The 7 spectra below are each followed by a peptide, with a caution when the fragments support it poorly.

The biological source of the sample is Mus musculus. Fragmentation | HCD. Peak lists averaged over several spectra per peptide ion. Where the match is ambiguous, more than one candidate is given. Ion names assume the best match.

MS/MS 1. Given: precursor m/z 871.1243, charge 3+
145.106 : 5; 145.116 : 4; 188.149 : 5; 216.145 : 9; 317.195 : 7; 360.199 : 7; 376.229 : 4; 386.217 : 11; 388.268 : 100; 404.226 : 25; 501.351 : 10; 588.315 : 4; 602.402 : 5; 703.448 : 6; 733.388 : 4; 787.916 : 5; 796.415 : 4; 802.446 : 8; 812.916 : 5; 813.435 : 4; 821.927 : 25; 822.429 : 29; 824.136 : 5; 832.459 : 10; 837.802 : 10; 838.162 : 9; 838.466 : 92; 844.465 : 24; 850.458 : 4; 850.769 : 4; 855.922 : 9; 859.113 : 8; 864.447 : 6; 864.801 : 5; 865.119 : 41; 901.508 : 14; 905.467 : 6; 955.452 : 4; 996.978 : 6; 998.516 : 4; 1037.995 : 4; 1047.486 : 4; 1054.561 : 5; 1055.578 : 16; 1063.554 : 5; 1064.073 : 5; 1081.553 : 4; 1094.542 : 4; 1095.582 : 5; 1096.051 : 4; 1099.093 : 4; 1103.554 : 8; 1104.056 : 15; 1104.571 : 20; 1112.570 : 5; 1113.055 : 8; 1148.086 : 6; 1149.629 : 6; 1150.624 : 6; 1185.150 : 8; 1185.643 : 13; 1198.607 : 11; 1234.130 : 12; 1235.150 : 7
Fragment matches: 388.268 is y2 +PK(itraq4), 501.351 is y3 +L, 602.402 is y4 +T, 703.448 is y5 +T, 733.388 is y12++, 855.922 is y15++ +STG, 905.467 is y16++ +V, 1104.571 is y20++, 1148.086 is y21++ +S, 1198.607 is y22++ +T, 216.145 is b1 +(itraq4)-A, 317.195 is b2 +T, 404.226 is b3 +S, 588.315 is b5 +PS, 802.446 is b7 +TL, 901.508 is b8 +V, 1112.570 is b21++, 1055.578 is y20-H3PO4++, 1095.582 is y20-H2O++, 1096.051 is y20-NH3++, 1099.093 is y21-H3PO4++, 1149.629 is y22-H3PO4++, 386.217 is b3-H2O, 821.927 is b16-H3PO4++, 996.978 is b19-NH3++, 1047.486 is b20-NH3++, 1063.554 is b21-H3PO4++, 1103.554 is b21-H2O++, 1104.056 is b21-NH3++, 188.149 is a1, 376.229 is a3, 838.466 is p-H3PO4+++, 865.119 is p-H2O+++, 145.106 is whole tag, 822.429 is b16-H3PO4++ 13C, 1064.073 is b21-H3PO4++ 13C, 1113.055 is b21++ 13C
What it could be:
1. (itraq4)-ATSPSTLVSTGPSSRS(ph)PATTLPK(itraq4) (confidence 0.75)
2. (itraq4)-ATSPSTLVSTGPSS(ph)RSPATTLPK(itraq4) (confidence 0.10)
3. (itraq4)-ATSPSTLVSTGPS(ph)SRSPATTLPK(itraq4) (confidence 0.10)
The doubt is over which residue is modified.

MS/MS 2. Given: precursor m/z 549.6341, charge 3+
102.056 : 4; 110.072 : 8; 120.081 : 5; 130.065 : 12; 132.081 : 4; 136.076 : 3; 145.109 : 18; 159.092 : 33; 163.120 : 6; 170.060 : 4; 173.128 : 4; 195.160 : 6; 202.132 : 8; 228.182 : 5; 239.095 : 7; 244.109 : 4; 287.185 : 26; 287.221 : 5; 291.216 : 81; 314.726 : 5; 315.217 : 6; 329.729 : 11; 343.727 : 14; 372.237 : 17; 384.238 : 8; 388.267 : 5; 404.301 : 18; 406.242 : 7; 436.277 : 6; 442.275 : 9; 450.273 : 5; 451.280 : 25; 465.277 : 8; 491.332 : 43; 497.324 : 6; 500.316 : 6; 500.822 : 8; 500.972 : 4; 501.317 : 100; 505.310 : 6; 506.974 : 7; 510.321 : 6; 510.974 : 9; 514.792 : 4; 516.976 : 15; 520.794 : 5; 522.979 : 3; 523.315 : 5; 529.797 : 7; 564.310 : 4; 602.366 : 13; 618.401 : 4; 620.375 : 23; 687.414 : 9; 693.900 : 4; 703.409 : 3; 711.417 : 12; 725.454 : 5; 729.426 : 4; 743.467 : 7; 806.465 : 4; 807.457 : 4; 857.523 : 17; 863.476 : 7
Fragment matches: 291.216 is y1 +K(itraq4), 404.301 is y2 +L, 491.332 is y3 +S, 620.375 is y4 +E, 863.476 is y6 +GW, 602.366 is y4-H2O, 287.185 is b3-H3PO4++, 343.727 is b4-H3PO4++, 743.467 is b5-H3PO4, 372.237 is b5-H3PO4++, 465.277 is b6-H3PO4++, 529.797 is b7-H3PO4++, 516.976 is p-H3PO4+++, 244.109 is int GW, 102.056 is immonium E, 159.092 is immonium W, 145.109 is whole tag
What it could be:
1. (itraq4)-K(itraq4)SS(ph)LGWESLK(itraq4) (confidence 0.70)
2. (itraq4)-K(itraq4)S(ph)SLGWESLK(itraq4) (confidence 0.25)
The doubt is over which residue is modified.

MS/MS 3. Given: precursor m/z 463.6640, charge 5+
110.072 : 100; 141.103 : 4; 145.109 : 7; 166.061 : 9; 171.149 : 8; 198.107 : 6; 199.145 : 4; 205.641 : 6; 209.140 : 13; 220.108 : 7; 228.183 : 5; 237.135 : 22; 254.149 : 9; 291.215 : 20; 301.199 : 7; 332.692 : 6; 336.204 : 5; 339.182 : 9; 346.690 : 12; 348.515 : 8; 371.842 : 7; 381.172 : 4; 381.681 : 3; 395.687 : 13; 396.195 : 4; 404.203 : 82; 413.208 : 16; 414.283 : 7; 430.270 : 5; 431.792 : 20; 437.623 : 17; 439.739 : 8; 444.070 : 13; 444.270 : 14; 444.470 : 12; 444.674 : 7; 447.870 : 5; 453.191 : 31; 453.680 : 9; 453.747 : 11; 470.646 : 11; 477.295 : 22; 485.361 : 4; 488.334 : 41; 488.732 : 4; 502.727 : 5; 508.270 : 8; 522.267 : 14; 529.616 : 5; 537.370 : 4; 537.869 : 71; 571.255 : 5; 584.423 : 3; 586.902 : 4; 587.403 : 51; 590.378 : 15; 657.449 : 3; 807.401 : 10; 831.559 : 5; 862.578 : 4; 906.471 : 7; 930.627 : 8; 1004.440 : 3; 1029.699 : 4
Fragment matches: 291.215 is y1 +K(itraq4), 477.295 is y2 +W, 590.378 is y3 +L, 862.578 is y4 +K(itraq4), 431.792 is y4++, 488.334 is y5++ +L, 537.869 is y6++ +V, 587.403 is y7++ +V, 437.623 is y8+++ +H, 470.646 is y9+++ +V, 453.191 is b6++, 1004.440 is b7 +V, 502.727 is b7++, 571.255 is b8++ +H, 381.172 is b8+++, 254.149 is b3-H3PO4++, 346.690 is b5-H3PO4++, 807.401 is b6-H3PO4, 404.203 is b6-H3PO4++, 444.674 is b6-NH3++, 906.471 is b7-H3PO4, 522.267 is b8-H3PO4++, 444.070 is p-H3PO4^5, 171.149 is int VV-CO, 199.145 is int VV, 209.140 is int VH-CO, 237.135 is int VH, 336.204 is int VHV, 485.361 is int VLK(itraq4), 584.423 is int VVLK(itraq4), 110.072 is immonium H, 145.109 is whole tag, 444.270 is p-H3PO4^5 13C, 444.470 is p-H3PO4^5 13C2
What it could be:
1. (itraq4)-RHS(ph)GQDVHVVLK(itraq4)LWK(itraq4) (confidence 0.99)

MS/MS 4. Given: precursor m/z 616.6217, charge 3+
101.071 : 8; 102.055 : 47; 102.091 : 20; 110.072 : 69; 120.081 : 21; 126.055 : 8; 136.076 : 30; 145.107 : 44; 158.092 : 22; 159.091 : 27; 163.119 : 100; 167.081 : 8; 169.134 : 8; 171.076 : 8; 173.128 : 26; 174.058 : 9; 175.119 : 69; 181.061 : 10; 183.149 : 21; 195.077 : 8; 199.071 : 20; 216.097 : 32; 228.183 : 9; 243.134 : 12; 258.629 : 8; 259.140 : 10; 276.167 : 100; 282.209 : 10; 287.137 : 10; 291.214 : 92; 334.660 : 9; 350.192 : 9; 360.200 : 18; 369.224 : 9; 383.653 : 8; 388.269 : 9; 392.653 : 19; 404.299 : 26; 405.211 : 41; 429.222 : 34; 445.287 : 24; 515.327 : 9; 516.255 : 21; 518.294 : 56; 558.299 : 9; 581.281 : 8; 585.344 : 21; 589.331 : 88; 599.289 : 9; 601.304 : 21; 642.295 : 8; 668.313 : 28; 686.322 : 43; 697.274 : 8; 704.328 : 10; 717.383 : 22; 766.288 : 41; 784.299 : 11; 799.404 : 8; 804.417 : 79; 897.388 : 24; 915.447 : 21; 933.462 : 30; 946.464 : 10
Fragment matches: 175.119 is y1 +R, 276.167 is y2 +T, 405.211 is y3 +E, 518.294 is y4 +L, 589.331 is y5 +A, 717.383 is y6 +Q, 804.417 is y7 +S, 933.462 is y8 +E, 360.200 is b2 +(itraq4)-SQ, 158.092 is y1-NH3, 259.140 is y2-NH3, 350.192 is y6-H2O++, 915.447 is y8-H2O, 429.222 is b3-H3PO4, 516.255 is b4-H3PO4, 697.274 is b5-H2O, 704.328 is b6-H3PO4, 784.299 is b6-H2O, 897.388 is b7-H2O, 946.464 is b8-H3PO4, 216.097 is int SQ, 243.134 is int LE, 287.137 is int SQA, 101.071 is immonium Q, 102.055 is immonium E, 145.107 is whole tag
What it could be:
1. (itraq4)-SQS(ph)STSLESQALETR (confidence 0.80)
2. (itraq4)-SQSS(ph)TSLESQALETR (confidence 0.10)
The doubt is over which residue is modified.

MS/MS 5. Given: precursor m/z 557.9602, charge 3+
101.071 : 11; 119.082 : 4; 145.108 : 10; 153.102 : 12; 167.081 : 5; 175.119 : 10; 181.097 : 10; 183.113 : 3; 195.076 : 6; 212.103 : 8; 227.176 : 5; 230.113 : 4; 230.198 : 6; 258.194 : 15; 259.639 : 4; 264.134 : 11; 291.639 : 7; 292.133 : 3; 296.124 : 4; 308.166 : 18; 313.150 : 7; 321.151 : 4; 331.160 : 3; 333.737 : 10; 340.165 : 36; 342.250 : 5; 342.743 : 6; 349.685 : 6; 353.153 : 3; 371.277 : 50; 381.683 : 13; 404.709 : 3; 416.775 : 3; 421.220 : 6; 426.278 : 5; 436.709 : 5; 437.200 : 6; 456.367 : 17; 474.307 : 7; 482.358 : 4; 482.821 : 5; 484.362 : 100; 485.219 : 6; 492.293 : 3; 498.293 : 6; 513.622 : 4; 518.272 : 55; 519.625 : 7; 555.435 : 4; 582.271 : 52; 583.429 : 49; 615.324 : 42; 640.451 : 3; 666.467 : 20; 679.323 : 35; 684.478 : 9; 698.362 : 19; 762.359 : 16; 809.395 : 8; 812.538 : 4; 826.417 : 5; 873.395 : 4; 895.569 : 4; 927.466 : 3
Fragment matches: 175.119 is y1 +R, 485.219 is y3 +YM(ox), 582.271 is y4 +P, 291.639 is y4++, 679.323 is y5 +P, 340.165 is y5++, 258.194 is b1 +(itraq4)-I, 371.277 is b2 +L, 484.362 is b3 +I, 583.429 is b4 +V, 684.478 is b5 +T, 812.538 is b6 +Q, 421.220 is y3-CH4SO, 518.272 is y4-CH4SO, 259.639 is y4-CH4SO++, 615.324 is y5-CH4SO, 308.166 is y5-CH4SO++, 762.359 is y6-H3PO4, 381.683 is y6-H3PO4++, 666.467 is b5-H2O, 895.569 is b7-H3PO4, 230.198 is a1, 456.367 is a3, 555.435 is a4, 212.103 is int TQ-H2O, 227.176 is int LI, 230.113 is int TQ, 101.071 is immonium Q, 145.108 is whole tag
What it could be:
1. (itraq4)-ILIVTQT(ph)PPYM(ox)R (confidence 0.99)

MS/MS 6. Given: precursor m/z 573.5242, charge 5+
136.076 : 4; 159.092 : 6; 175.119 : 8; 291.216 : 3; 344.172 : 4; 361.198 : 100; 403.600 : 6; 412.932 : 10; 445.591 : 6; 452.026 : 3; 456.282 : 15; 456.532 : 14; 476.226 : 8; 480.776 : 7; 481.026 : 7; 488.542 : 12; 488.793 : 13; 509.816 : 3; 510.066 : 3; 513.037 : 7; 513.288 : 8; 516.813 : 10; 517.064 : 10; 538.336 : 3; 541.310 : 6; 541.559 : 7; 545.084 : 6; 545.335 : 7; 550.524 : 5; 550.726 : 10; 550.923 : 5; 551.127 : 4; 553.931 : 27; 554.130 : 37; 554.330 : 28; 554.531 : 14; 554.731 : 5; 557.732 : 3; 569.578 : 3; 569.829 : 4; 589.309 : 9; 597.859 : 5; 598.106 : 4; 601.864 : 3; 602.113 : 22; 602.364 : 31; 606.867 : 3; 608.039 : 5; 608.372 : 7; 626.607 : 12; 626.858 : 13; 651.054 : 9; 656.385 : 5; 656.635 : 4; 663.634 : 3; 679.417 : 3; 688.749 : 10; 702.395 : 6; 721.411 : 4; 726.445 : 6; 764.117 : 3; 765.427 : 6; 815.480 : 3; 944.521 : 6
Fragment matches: 175.119 is y1 +R, 361.198 is y2 +W, 476.226 is y3 +D, 589.309 is y4 +L, 702.395 is y5 +L, 815.480 is y6 +L, 944.521 is y7 +E, 765.427 is y11++, 445.591 is b8+++, 721.411 is b14+++, 344.172 is y2-NH3, 553.931 is p-H3PO4^5, 159.092 is immonium W, 554.130 is p-H3PO4^5 13C, 554.330 is p-H3PO4^5 13C2, 554.531 is p-H3PO4^5 13C3
What it could be:
1. (itraq4)-RVS(ph)LPRK(itraq4)EPTK(itraq4)DELLLDWR (confidence 0.85)
2. (itraq4)-RVSLPRK(itraq4)EPT(ph)K(itraq4)DELLLDWR (confidence 0.10)
The doubt is over which residue is modified.

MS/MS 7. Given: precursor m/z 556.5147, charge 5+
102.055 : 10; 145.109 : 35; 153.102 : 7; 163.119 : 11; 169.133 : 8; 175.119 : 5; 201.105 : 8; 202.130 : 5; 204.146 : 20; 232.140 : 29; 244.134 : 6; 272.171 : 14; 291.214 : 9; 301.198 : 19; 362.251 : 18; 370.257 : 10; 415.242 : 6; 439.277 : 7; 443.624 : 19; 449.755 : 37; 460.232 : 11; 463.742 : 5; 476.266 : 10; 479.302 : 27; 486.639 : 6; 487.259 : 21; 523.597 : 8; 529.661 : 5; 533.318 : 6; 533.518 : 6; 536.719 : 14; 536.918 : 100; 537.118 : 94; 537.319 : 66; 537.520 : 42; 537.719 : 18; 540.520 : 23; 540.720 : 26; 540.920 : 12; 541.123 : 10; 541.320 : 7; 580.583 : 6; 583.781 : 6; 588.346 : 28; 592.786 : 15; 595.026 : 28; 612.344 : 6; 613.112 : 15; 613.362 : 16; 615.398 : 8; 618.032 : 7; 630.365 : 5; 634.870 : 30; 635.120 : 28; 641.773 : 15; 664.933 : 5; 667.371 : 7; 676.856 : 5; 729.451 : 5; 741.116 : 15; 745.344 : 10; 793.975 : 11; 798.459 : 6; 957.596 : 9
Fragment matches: 291.214 is y1 +K(itraq4), 362.251 is y2 +A, 588.346 is y4 +PE, 957.596 is y6 +PK(itraq4), 479.302 is y6++, 615.398 is y7++ +K(itraq4), 664.933 is y8++ +V, 443.624 is y8+++, 729.451 is y9++ +E, 486.639 is y9+++, 793.975 is y10++ +E, 595.026 is y12+++ +PV, 232.140 is b1 +(itraq4)-S, 460.232 is b3 +PM, 415.242 is b5++ +PK(itraq4), 449.755 is b6-H3PO4++, 676.856 is b10-H3PO4++, 204.146 is a1, 301.198 is a2, 536.918 is p-H3PO4^5, 630.365 is int EEVK(itraq4), 102.055 is immonium E, 145.109 is whole tag, 537.118 is p-H3PO4^5 13C, 537.319 is p-H3PO4^5 13C2, 537.520 is p-H3PO4^5 13C3
What it could be:
1. (itraq4)-SPMPK(itraq4)S(ph)PVEEVK(itraq4)PK(itraq4)PEAK(itraq4) (confidence 0.99)